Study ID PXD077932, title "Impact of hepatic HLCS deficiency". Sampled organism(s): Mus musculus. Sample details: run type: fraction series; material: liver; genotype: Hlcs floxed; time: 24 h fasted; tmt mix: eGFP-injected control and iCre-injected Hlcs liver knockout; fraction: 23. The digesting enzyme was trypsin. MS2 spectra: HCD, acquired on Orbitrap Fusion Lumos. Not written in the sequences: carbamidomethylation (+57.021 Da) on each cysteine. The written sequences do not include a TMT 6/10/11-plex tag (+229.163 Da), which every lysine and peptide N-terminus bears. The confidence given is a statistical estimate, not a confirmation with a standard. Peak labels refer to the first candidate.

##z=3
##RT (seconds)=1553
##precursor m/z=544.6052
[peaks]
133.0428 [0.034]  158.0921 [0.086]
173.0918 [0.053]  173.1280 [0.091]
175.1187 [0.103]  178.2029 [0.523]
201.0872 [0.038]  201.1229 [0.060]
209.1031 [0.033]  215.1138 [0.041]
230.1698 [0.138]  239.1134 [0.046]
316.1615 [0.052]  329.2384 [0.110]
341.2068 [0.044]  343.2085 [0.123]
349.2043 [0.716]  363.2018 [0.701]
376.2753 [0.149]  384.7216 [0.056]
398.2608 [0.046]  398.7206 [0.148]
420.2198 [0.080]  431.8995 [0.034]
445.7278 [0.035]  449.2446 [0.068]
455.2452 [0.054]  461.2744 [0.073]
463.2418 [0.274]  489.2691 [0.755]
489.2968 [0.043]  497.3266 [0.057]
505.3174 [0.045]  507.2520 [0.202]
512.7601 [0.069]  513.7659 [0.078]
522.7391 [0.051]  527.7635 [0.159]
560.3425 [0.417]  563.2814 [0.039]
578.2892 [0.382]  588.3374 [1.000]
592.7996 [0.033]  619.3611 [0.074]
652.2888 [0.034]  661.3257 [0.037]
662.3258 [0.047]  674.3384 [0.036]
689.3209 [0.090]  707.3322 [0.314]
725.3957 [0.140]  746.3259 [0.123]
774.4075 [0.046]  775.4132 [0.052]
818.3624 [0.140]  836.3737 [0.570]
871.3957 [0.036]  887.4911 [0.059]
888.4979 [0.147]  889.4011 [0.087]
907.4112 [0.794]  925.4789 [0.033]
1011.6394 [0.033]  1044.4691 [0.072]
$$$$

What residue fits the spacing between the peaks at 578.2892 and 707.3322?
Difference 129.0430, in line with glutamate (E) (residue mass 129.0426).

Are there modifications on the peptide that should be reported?
Modifications to report: none.

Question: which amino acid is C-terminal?
Arginine (R).

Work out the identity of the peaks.
immonium C(cam) = 133.0428, y_1-NH3+ = 158.0921, internal-AE-CO = 173.0918, y_1+ = 175.1187, internal-AE = 201.0872, internal-HA = 209.1031, y_2-NH3+ = 215.1138, whole tag = 230.1698, y_3-NH3+ = 316.1615, b_1+ = 329.2384, b_4++ = 363.2018, b_5++ = 398.7206, y_4+ = 420.2198, a_2+ = 461.2744, b_6++ = 463.2418, b_2+ = 489.2691, y_5+ = 507.2520, y_10++ = 522.7391, b_7++ = 527.7635, a_3+ = 560.3425, b_8++ = 563.2814, y_6+ = 578.2892, b_3+ = 588.3374, y_12++ = 652.2888, y_7-H2O+ = 689.3209, y_7+ = 707.3322, b_4+ = 725.3957, y_8-H2O+ = 818.3624, y_8+ = 836.3737, y_9-H2O+ = 889.4011, y_9+ = 907.4112, b_6+ = 925.4789, y_10+ = 1044.4691

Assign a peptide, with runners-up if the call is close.
VCVHAEEASSTGR
Confidence: 0.99
Lower-ranked matches: n/a

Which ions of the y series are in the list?
y1, y4, y5, y6, y7, y8, y9, y10 and y12.

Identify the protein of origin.
Major urinary protein 11 (Mup11, P04938), residues 15 to 27; the same sequence is also encoded elsewhere (other genes: 14).

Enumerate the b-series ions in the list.
b1, b2, b3, b4, b5, b6, b7 and b8.

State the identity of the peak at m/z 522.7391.
m/z 522.7391 corresponds to y_10++, i.e. the last 10 residues (HAEEASSTGR), charge 2+.